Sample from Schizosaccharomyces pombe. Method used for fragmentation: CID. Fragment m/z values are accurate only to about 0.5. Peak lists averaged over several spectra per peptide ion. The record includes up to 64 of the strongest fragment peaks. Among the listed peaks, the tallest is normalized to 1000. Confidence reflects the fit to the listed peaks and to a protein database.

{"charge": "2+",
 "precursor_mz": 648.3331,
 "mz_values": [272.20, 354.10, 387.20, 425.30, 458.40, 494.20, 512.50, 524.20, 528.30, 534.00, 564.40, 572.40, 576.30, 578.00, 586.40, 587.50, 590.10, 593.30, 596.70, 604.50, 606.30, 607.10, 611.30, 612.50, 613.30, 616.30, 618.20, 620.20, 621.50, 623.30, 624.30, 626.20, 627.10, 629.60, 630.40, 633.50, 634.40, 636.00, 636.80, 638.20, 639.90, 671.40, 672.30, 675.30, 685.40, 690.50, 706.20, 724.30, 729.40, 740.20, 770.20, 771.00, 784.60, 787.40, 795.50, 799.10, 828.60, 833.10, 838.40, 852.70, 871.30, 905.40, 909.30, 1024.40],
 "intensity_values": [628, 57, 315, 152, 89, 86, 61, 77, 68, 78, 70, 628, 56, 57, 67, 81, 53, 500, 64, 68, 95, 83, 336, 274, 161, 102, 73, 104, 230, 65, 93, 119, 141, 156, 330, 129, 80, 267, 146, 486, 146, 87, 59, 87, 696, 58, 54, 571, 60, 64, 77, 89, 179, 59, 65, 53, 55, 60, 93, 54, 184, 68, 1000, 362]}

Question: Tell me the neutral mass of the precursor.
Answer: Take the m/z, subtract 1.00728, multiply what remains by 2, and you get 1294.652 Da.

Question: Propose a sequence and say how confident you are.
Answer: Q(pyro)EIASVINADPR
Confidence: 99%

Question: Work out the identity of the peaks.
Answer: 272.20 [y2]; 354.10 [b3]; 387.20 [y3]; 425.30 [b4]; 458.40 [y4]; 494.20 [b5-18]; 528.30 [y10^2]; 572.40 [y5]; 593.30 [b6-18 or y11^2]; 611.30 [b6]; 685.40 [y6]; 724.30 [b7]; 784.60 [y7]; 838.40 [b8]; 871.30 [y8]; 909.30 [b9]; 1024.40 [b10]

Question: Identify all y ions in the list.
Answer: y2, y3, y4, y5, y6, y7, y8 and y10.

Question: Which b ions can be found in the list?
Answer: b3, b4, b6, b7, b8, b9 and b10.